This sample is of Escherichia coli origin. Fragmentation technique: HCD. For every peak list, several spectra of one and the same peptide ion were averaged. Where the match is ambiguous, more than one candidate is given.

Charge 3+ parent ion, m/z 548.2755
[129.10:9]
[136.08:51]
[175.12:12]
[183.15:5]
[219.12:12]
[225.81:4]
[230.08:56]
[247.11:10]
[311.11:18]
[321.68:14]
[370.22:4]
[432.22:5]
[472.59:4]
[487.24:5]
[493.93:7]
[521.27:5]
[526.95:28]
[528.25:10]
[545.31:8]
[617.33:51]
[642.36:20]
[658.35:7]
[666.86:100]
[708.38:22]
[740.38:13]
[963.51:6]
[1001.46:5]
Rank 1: YM[Oxidation]VGGRPSHPLQER
Posterior probability: 99%
Mods: oxidation on M2; Monoisotopic mass: 1641.8046 Da; Share of listed intensity explained: 78%; Backbone bonds with an ion: 8 of 13; Taxon: Escherichia coli
Peak annotations:
ion	m/z
y1	175.12
y3	432.22
y4	545.31
y5	642.36
y5^2+	321.68
y8	963.51
y11^2+	617.33
y12^2+	666.86
y13^2+	740.38
y13^3+	493.93
b2	311.11
b9	1001.46
y12-NH3^2+	658.35
y13-CH4SO^2+	708.38
b2-CH4SO	247.11
precursor-CH4SO^3+	526.95
int(VGGR)	370.22
imm Y	136.08